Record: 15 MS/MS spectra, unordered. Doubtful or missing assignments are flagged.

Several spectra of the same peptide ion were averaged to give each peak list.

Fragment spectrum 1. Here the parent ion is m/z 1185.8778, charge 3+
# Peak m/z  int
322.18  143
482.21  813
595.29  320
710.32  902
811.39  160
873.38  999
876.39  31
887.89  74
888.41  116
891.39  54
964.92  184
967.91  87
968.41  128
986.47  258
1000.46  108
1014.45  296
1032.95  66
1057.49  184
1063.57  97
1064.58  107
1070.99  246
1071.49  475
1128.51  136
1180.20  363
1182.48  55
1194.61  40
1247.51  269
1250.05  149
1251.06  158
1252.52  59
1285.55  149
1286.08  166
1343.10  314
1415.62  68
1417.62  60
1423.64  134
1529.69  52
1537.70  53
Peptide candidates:
- NATLSVHQLVENADEC[Carbamidomethyl]M[Oxidation]VLDNEALYDIC[Carbamidomethyl]FR 0.99
Modified residues: carbamidomethylation on C16, oxidation on M17 and carbamidomethylation on C28
Monoisotopic mass: 3554.6116 Da
Matched intensity: 84%
Annotated peaks:
- 873.38: y6
- 710.32: y5
- 482.21: y3
- 1071.49: b19²⁺+i
- 1180.20: prec-NH3³⁺
- 595.29: y4
- 1014.45: b18²⁺
- 986.47: y7
- 1070.99: b19²⁺
- 1057.49: y8
- 964.92: b17²⁺
- 811.39: b15²⁺
- 1285.55: b23²⁺
- 1250.05: b22²⁺
- 322.18: y2
- 1128.51: b20²⁺
- 1423.64: b25²⁺
- 968.41: y15²⁺+i
- 888.41: y14²⁺+i
- 1064.58: b10+i
- 1063.57: b10
- 967.91: y15²⁺
- 887.89: y14²⁺
- 1415.62: y11
- 1182.48: y19²⁺
- 891.39: b16²⁺
- 1537.70: b27²⁺

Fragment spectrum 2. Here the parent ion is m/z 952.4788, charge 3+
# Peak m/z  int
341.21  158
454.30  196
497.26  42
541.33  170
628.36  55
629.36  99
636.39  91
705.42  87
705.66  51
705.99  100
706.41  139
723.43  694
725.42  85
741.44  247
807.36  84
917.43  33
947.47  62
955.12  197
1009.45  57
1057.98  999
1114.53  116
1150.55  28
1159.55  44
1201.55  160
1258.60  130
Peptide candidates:
- NLLLSSLPPGFDVIC[Carbamidomethyl]THPMFGPESAR 0.60
Annotated peaks:
- 1057.98: y19²⁺
- 723.43: b7-H2O
- 741.44: b7
- 454.30: b4
- 541.33: b5
- 1201.55: y22²⁺
- 341.21: b3
- 1114.53: y20²⁺
- 1009.45: y18²⁺
- 628.36: b6

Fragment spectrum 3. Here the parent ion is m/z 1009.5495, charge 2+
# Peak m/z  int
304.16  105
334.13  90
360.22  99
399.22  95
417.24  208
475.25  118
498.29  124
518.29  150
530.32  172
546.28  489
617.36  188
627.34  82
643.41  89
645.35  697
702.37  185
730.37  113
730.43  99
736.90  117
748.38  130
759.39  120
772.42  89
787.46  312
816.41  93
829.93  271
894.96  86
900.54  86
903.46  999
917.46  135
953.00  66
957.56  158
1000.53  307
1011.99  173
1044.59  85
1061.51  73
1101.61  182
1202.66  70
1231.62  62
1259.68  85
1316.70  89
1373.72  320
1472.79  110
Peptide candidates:
- LVFN[Deamidated]AVGGGTGSGLGSLLLER 0.99
Modified residues: deamidation on N4
Monoisotopic mass: 2017.0844 Da
Matched intensity: 91%
Annotated peaks:
- 903.46: y19²⁺
- 645.35: b6
- 546.28: b5
- 1373.72: y15
- 787.46: y7
- 1000.53: prec-H2O²⁺
- 829.93: y18²⁺
- 417.24: y3
- 617.36: a6
- 702.37: b7
- 1101.61: y11
- 530.32: y4
- 957.56: y9
- 518.29: a5
- 917.46: b10
- 759.39: b8
- 475.25: b4
- 736.90: y16²⁺
- 1472.79: y16
- 304.16: y2
- 730.43: y6
- 360.22: b3
- 816.41: b9
- 334.13: internal FN[Deamidated]A
- 643.41: y5
- 1316.70: y14
- 772.42: y17²⁺
- 900.54: y8
- 894.96: y19-NH3²⁺
- 1259.68: y13
- 1044.59: y10
- 627.34: b6-H2O
- 1061.51: b12
- 1202.66: y12
- 953.00: y20²⁺
- 1231.62: b14

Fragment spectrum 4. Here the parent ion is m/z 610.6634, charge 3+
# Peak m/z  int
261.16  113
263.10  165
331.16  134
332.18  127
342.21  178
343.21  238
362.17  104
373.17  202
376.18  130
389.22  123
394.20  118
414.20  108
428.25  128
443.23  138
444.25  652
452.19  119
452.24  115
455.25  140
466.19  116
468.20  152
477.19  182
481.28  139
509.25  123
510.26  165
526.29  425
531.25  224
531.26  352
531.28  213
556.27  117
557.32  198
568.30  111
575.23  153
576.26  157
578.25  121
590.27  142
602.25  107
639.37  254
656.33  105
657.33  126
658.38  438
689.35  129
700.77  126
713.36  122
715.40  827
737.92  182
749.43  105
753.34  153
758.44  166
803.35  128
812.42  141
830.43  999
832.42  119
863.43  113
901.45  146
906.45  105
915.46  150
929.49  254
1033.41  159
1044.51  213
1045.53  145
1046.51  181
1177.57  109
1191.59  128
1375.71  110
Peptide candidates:
- NAGVLALFDVDGTLTAPR 0.99
Modified residues: none
Monoisotopic mass: 1828.9683 Da
Matched intensity: 51%
Annotated peaks:
- 830.43: y8
- 715.40: y7
- 444.25: y4
- 658.38: y6
- 526.29: b6
- 639.37: b7
- 929.49: y9
- 343.21: y3
- 1044.51: y10
- 373.17: internal VDGT
- 557.32: y5
- 477.19: internal FDVD
- 263.10: internal FD
- 901.45: b9
- 812.42: y8-H2O
- 455.25: b5
- 376.18: internal LFD
- 1191.59: y11
- 509.25: b6-NH3
- 261.16: internal LF
- 1375.71: y13
- 362.17: internal FDV

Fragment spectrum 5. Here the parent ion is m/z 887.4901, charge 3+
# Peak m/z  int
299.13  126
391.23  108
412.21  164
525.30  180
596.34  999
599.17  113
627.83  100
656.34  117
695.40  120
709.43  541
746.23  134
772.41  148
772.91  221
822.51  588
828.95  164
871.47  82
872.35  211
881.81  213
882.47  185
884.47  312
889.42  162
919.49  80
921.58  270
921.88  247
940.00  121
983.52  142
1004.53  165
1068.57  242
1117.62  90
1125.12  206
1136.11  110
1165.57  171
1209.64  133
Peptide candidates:
- PNSILGLSHGFLLGHLQSLGLDFPK 0.90
Modified residues: none
Monoisotopic mass: 2659.4486 Da
Matched intensity: 45%
Annotated peaks:
- 884.47: b17-NH3²⁺
- 1068.57: y20²⁺
- 772.91: b15²⁺+i
- 881.81: prec-NH3³⁺
- 1125.12: y21²⁺
- 525.30: b5
- 1004.53: y9
- 412.21: b4
- 828.95: b16²⁺
- 772.41: b15²⁺
- 983.52: y18²⁺
- 299.13: b3
- 940.00: y17²⁺
- 695.40: b7
- 656.34: y12²⁺
- 391.23: y3
- 627.83: y11²⁺
- 1117.62: y10
- 871.47: y16²⁺
- 919.49: b9

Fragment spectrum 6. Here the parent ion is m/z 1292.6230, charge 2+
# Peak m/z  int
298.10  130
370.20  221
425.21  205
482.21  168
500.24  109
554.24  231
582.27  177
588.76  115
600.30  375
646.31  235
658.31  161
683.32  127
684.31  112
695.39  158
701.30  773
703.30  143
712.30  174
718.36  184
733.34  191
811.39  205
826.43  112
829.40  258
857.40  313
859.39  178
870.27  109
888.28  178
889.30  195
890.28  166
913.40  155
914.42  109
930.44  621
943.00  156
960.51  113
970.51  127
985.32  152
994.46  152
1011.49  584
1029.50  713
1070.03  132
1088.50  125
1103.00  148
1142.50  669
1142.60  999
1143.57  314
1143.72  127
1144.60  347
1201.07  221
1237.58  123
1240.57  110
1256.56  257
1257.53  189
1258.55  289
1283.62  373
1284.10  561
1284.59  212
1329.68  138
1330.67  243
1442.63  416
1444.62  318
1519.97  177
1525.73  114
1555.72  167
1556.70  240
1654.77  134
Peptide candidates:
- NAALETTQTVIWNGPMGVFEYDK 0.99
Modified residues: none
Monoisotopic mass: 2583.2315 Da
Matched intensity: 60%
Annotated peaks:
- 1142.60: b11
- 701.30: y5
- 1029.50: b10
- 1142.50: y10
- 930.44: b9
- 1011.49: b10-H2O
- 1284.10: prec-NH3²⁺
- 1442.63: y12
- 600.30: b6
- 1283.62: prec-H2O²⁺
- 857.40: y7
- 829.40: b8
- 1256.56: y11
- 1556.70: y13+i
- 554.24: y4
- 370.20: b4
- 1284.59: prec-NH3²⁺+i
- 425.21: y3
- 811.39: b8-H2O
- 582.27: b6-H2O
- 482.21: b5-NH3
- 1555.72: y13
- 913.40: b9-NH3
- 1654.77: y14
- 683.32: b7-H2O
- 684.31: b7-NH3
- 914.42: b9-NH3+i

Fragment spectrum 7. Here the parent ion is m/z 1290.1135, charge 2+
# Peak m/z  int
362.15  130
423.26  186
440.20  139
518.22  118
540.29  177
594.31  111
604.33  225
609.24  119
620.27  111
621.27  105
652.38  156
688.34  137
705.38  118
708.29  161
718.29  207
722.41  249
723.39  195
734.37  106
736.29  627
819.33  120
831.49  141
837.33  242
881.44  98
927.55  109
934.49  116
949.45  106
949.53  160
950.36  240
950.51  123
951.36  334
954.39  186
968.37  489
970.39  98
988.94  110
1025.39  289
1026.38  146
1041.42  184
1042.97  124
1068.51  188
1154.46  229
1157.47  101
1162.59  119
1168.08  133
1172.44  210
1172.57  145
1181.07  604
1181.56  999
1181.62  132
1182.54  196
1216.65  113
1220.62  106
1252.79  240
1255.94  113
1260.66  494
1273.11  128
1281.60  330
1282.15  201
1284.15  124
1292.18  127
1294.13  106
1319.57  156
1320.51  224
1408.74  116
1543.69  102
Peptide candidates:
- MSPEYGATMGFFPVDQVALDYLK 0.90
Modified residues: none
Monoisotopic mass: 2578.2124 Da
Matched intensity: 54%
Annotated peaks:
- 1181.56: y21²⁺+i
- 736.29: b7
- 1181.07: y21²⁺
- 1260.66: y11
- 968.37: b9
- 1281.60: prec-NH3²⁺
- 1025.39: b10
- 722.41: y6
- 837.33: b8
- 950.36: b9-H2O
- 1154.46: b11-H2O
- 1172.44: b11
- 718.29: b7-H2O
- 423.26: y3
- 708.29: a7
- 949.53: y8
- 1319.57: b12
- 1026.38: b10+i
- 1172.57: y21-NH3²⁺
- 440.20: internal PVDQ
- 819.33: b8-H2O
- 518.22: internal PEYGA
- 705.38: y6-NH3
- 949.45: y17-NH3²⁺

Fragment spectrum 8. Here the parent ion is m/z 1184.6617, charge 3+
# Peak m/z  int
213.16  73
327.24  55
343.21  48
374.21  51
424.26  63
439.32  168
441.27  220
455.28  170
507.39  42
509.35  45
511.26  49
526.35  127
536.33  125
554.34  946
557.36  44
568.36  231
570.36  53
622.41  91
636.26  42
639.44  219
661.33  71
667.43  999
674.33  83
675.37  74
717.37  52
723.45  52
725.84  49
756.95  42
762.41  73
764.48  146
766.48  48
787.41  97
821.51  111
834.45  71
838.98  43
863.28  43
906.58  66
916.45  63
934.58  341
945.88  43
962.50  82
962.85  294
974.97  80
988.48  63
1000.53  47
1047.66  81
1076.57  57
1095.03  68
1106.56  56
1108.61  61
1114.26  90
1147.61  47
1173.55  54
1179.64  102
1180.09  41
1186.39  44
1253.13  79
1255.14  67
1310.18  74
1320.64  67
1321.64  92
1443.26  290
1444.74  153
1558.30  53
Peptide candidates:
- LVLLDLPGLLFFSTYTLLVLFWAEIYHQAR 0.99
Modified residues: none
Monoisotopic mass: 3550.9632 Da
Matched intensity: 64%
Annotated peaks:
- 667.43: b6
- 554.34: b5
- 934.58: b9
- 1443.26: y24²⁺
- 441.27: internal VLLD
- 639.44: a6
- 455.28: internal LLDL
- 439.32: b4
- 764.48: b7
- 526.35: a5
- 536.33: b5-H2O
- 821.51: b8
- 787.41: y6
- 1321.64: y10+i
- 674.33: y5
- 1047.66: b10
- 1253.13: y20²⁺
- 675.37: internal PGLLFF
- 213.16: b2
- 1320.64: y10
- 906.58: a9
- 916.45: y7
- 1173.55: y9
- 717.37: y11²⁺
- 374.21: y3
- 511.26: y4

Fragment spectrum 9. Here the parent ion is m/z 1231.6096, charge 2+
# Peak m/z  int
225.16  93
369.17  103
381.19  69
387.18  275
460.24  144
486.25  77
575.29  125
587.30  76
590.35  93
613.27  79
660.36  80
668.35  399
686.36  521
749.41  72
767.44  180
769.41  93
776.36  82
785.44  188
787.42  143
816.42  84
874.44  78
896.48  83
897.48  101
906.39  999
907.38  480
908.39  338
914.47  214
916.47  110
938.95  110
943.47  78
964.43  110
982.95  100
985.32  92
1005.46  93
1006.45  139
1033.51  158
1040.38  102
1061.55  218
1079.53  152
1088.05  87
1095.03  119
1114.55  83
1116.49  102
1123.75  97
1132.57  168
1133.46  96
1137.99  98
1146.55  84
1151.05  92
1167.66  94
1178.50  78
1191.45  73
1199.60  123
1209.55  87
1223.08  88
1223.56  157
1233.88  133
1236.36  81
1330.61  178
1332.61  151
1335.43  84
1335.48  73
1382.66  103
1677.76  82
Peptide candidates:
- LGSEVTVVEFAPDIVPSM[Oxidation]DGEVR 0.99
Modified residues: oxidation on M18
Monoisotopic mass: 2461.2047 Da
Matched intensity: 58%
Annotated peaks:
- 906.39: y8
- 686.36: b7
- 907.38: y8+i
- 668.35: b7-H2O
- 908.39: y8+2i
- 387.18: b4
- 1061.55: b10
- 914.47: b9
- 785.44: b8
- 767.44: b8-H2O
- 1330.61: y12
- 1132.57: b11
- 460.24: y4
- 575.29: y5
- 1199.60: prec-CH4SO²⁺
- 369.17: b4-H2O
- 1137.99: y21-NH3²⁺
- 1005.46: y9
- 1223.08: prec-NH3²⁺
- 1146.55: y21²⁺
- 896.48: b9-H2O
- 1114.55: b11-H2O
- 1677.76: y15
- 486.25: b5
- 587.30: b6

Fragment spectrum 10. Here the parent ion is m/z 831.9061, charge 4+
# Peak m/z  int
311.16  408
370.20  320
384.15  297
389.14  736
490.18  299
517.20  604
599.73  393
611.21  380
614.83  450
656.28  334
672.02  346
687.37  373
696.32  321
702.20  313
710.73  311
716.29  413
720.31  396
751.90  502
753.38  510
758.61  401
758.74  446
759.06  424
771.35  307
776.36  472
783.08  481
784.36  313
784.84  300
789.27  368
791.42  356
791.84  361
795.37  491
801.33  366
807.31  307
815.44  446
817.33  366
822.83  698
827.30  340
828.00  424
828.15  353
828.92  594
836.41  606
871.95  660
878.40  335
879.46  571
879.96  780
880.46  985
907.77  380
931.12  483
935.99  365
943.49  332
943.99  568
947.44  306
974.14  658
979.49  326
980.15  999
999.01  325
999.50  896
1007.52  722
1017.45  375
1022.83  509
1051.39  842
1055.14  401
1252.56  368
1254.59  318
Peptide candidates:
- MEQQSSDSSAFLQQQQQQQQHHLLQLTK 0.90
Modified residues: none
Monoisotopic mass: 3323.5953 Da
Matched intensity: 35%
Annotated peaks:
- 880.46: y14²⁺+2i
- 1051.39: b10
- 879.96: y14²⁺+i
- 389.14: b3
- 1007.52: y16²⁺
- 517.20: b4
- 879.46: y14²⁺
- 943.99: y15²⁺+i
- 614.83: y10-NH3²⁺
- 758.74: y18³⁺
- 815.44: y13²⁺
- 759.06: y18³⁺+i
- 907.77: y23³⁺
- 687.37: y11²⁺
- 789.27: b7-NH3
- 672.02: y16³⁺
- 943.49: y15²⁺
- 979.49: y25³⁺
- 999.01: y16-NH3²⁺
- 370.20: internal LQQ

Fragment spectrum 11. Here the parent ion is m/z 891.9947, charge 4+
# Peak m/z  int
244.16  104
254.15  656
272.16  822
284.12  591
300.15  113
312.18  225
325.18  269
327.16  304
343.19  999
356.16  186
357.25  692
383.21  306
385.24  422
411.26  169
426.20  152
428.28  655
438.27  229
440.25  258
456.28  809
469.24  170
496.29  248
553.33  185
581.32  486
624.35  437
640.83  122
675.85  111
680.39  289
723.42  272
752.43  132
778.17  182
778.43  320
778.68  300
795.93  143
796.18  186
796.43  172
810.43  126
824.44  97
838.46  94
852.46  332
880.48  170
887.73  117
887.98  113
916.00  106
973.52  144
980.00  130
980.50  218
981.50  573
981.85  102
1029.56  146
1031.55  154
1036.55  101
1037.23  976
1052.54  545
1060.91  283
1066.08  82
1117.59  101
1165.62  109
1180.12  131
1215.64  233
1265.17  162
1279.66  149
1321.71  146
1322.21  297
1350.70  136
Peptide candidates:
- LTGLAPADAILVASSILHMLNLANLAEEVQIAHR 0.99
Modified residues: none
Monoisotopic mass: 3563.9498 Da
Matched intensity: 73%
Species: Zea mays
Annotated peaks:
- 343.19: internal TGLA
- 1037.23: y29³⁺
- 272.16: b3
- 456.28: b5
- 357.25: a4
- 254.15: b3-H2O
- 428.28: a5
- 284.12: internal PAD
- 981.50: y8
- 1052.54: y9
- 581.32: internal PADAIL
- 385.24: b4
- 852.46: y7
- 383.21: y3
- 1322.21: y24²⁺+i
- 1060.91: y30³⁺
- 723.42: y6
- 496.29: y4
- 1215.64: y22²⁺
- 438.27: b5-H2O
- 312.18: y2
- 980.50: y17²⁺+i
- 553.33: b6
- 1265.17: y23²⁺
- 1279.66: y11
- 1321.71: y24²⁺
- 1350.70: y12
- 1180.12: y21²⁺
- 980.00: y17²⁺
- 810.43: b9
- 887.73: prec-NH3⁴⁺
- 300.15: internal DAI
- 887.98: prec-NH3⁴⁺+i
- 675.85: y12²⁺
- 1165.62: y10
- 244.16: a3
- 1117.59: y32³⁺
- 1036.55: y18²⁺
- 838.46: y32⁴⁺

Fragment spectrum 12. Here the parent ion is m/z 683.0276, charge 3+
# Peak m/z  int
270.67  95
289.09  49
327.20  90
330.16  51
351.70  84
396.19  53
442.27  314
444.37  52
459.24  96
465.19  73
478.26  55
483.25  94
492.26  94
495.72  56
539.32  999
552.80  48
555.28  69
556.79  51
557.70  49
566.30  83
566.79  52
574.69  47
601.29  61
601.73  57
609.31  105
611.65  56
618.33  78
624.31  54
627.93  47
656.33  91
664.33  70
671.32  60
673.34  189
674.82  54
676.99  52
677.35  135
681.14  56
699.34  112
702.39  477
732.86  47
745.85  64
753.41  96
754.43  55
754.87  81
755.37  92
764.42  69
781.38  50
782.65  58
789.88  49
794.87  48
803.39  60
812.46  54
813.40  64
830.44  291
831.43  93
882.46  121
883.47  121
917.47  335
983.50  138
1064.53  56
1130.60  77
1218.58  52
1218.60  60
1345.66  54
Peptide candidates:
- PTKPMVVETFSQYPPLGR 0.99
Modified residues: none
Monoisotopic mass: 2046.0608 Da
Matched intensity: 65%
Species: Zea mays
Annotated peaks:
- 539.32: y5
- 702.39: y6
- 917.47: y8
- 442.27: y4
- 830.44: y7
- 673.34: b12²⁺
- 983.50: b9
- 677.35: prec-NH3³⁺
- 883.47: b8+i
- 882.46: b8
- 609.31: b11²⁺
- 459.24: y8²⁺
- 483.25: b9-H2O²⁺
- 492.26: b9²⁺
- 831.43: y7+i
- 755.37: b13²⁺+i
- 327.20: b3
- 351.70: y6²⁺
- 754.87: b13²⁺
- 465.19: internal ETFS
- 664.33: b12-H2O²⁺
- 555.28: b5
- 803.39: b14²⁺
- 1064.53: y9
- 1345.66: b12
- 556.79: b10-H2O²⁺

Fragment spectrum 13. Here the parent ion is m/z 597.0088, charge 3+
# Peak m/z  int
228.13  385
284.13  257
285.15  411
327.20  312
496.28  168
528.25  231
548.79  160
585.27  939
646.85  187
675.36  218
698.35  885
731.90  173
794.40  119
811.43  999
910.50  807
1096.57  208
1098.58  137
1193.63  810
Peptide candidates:
- LVNLGVPWVILGHSER 0.99
Modified residues: none
Monoisotopic mass: 1788.0046 Da
Matched intensity: 98%
Species: Zea mays
Annotated peaks:
- 811.43: y7
- 585.27: y5
- 698.35: y6
- 1193.63: y10
- 910.50: y8
- 285.15: internal NLG
- 228.13: internal NL
- 327.20: b3
- 284.13: y5-H2O²⁺
- 528.25: y4
- 675.36: y12²⁺
- 1096.57: y9
- 646.85: y11²⁺
- 731.90: y13²⁺
- 496.28: internal PWVI
- 548.79: y9²⁺
- 794.40: y7-NH3

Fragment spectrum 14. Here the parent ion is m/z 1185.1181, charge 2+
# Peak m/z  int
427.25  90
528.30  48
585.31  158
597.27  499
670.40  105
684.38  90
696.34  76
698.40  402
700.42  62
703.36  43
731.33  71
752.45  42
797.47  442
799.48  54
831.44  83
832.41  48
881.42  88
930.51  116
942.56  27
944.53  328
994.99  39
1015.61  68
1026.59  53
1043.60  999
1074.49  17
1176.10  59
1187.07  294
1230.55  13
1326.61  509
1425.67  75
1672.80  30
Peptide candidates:
- LLEATGIVFVPGSGFGQVPGTWH 0.90
Modified residues: none
Monoisotopic mass: 2368.2216 Da
Matched intensity: 78%
Annotated peaks:
- 1043.60: b10
- 1326.61: y13
- 597.27: y5
- 797.47: b8
- 698.40: b7
- 944.53: b9
- 585.31: b6
- 670.40: a7
- 427.25: b4
- 881.42: y8
- 696.34: y6
- 1425.67: y14
- 1015.61: a10
- 1176.10: prec-H2O²⁺
- 528.30: b5

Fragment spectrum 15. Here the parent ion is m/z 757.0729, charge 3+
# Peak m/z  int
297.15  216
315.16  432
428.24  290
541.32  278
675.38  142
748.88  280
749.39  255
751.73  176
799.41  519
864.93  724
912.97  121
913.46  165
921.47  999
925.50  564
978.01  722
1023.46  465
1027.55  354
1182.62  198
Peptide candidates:
- NTVIIMTSNLGAEHLLAGMVGK 0.90
Modified residues: none
Monoisotopic mass: 2268.1970 Da
Matched intensity: 91%
Annotated peaks:
- 921.47: y18²⁺
- 864.93: y17²⁺
- 978.01: y19²⁺
- 925.50: y9
- 799.41: y16²⁺
- 315.16: b3
- 1027.55: y20²⁺
- 428.24: b4
- 748.88: y15²⁺
- 541.32: b5
- 749.39: y15²⁺+i
- 297.15: b3-H2O
- 1182.62: y12
- 913.46: y18-NH3²⁺+i
- 675.38: y7
- 912.97: y18-NH3²⁺

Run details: Sample: Zea mays. The spectra were recorded with CID fragmentation.